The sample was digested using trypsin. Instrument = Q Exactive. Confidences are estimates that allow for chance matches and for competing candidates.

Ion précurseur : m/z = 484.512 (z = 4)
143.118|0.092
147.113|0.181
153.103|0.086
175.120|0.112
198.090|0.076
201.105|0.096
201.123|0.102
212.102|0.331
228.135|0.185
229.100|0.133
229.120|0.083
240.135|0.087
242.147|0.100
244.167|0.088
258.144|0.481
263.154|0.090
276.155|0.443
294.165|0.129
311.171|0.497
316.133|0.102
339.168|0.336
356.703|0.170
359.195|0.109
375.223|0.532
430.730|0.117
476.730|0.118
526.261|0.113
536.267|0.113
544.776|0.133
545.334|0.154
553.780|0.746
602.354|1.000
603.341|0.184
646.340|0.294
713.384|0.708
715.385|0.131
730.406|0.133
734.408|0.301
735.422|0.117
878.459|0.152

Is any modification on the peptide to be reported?
None to report.

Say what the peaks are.
147.113 y1 +K; 276.155 y2 +E; 375.223 y3 +V; 545.334 y5 +GI; 602.354 y6 +G; 730.406 y7 +Q; 294.165 b2 +RH; 734.408 b6; 553.780 b10^2; 258.144 y2-H2O; 713.384 y7-NH3; 356.703 y7-H2O^2; 603.341 b5-NH3; 359.195 b6-NH3^2; 544.776 b10-H2O^2; 201.105 int PM-CO; 201.123 int VE-CO; 212.102 int PN; 228.135 int VQ; 229.100 int PM; 229.120 int VE; 316.133 int PMS

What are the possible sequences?
RHTKPNPMSGVQGGIVEK 0.99

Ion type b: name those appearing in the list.
b2, b6 and b10.